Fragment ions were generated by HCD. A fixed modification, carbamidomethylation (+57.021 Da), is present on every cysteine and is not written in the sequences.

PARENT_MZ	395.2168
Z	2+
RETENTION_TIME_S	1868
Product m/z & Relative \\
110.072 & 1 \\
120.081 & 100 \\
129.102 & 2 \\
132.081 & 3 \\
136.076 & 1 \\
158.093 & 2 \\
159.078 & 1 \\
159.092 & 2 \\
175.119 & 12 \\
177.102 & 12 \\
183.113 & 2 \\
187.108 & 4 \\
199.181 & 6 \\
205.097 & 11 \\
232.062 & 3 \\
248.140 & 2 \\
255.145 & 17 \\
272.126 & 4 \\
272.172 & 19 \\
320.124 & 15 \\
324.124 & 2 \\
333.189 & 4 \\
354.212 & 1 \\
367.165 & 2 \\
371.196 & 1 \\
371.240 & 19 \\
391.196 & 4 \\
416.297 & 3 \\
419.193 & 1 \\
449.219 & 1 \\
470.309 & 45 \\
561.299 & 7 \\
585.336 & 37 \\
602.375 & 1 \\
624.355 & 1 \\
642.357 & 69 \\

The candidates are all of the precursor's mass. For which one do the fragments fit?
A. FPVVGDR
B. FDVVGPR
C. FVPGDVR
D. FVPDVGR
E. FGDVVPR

Choice E, FGDVVPR.

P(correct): 0.99
Peak identities:
120.081 → immonium F
158.093 → y1-NH3
175.119 → y1
177.102 → a2
205.097 → b2
255.145 → y2-NH3
272.126 → GDV internal
272.172 → y2
320.124 → b3
354.212 → y3-NH3
371.240 → y3
391.196 → a4
419.193 → b4
470.309 → y4
585.336 → y5
642.357 → y6